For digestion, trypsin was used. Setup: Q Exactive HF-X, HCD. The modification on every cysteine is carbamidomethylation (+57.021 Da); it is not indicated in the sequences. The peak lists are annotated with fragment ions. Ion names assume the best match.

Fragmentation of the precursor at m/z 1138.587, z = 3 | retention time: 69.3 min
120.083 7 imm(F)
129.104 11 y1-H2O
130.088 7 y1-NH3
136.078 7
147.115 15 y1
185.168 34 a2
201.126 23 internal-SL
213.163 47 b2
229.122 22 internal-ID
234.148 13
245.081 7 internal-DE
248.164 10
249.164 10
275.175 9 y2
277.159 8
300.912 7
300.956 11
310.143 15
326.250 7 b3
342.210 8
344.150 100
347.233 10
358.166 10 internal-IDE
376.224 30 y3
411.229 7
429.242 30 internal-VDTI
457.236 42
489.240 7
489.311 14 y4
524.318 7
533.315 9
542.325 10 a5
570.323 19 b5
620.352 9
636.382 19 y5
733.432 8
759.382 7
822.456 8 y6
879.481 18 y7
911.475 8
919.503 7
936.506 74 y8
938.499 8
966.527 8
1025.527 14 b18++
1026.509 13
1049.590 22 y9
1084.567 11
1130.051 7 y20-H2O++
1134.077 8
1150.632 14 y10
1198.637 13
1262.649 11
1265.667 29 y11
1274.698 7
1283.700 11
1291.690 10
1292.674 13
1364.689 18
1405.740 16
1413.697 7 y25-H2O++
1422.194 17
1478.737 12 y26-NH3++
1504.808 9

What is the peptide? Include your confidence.
VLIDEINNLLHTSLDEDDVDTIGGWFLTQK - near certain

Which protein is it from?
Putative magnesium efflux pump (yhdP, A0A2X0RRQ0, Brochothrix thermosphacta), residues 366 to 395.

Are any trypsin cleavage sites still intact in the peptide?
None were missed.